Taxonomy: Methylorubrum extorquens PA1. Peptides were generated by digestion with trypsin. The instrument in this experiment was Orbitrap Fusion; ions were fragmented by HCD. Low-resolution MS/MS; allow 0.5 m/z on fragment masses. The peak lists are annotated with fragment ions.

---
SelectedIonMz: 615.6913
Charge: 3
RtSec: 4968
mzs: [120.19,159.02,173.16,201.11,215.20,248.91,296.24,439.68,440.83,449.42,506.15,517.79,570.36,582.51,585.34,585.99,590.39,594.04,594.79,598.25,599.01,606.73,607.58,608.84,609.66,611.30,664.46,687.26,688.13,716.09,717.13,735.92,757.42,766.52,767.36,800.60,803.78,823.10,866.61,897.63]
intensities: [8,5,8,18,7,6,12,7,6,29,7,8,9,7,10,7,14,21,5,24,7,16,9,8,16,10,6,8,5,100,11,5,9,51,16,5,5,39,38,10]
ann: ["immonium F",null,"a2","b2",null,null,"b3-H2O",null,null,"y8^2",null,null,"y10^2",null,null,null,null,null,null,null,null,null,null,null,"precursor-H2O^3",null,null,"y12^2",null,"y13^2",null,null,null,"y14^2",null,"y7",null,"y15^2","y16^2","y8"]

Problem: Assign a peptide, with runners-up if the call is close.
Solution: LSLTGFSLEPTIAALRR - confident

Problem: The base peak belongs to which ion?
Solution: m/z 716.09: y13^2, the last 13 residues (GFSLEPTIAALRR), charge 2+.

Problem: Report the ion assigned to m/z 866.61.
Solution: That's y16^2 at m/z 866.61, in other words the last 16 residues (SLTGFSLEPTIAALRR), charge 2+.

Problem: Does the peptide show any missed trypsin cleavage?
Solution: After R16; 1 in total.

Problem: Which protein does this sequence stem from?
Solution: AsmA-like C-terminal domain-containing protein (KEC54_18655, A0AAX3WAH9), residues 322 to 338 (shared; other genes: 2).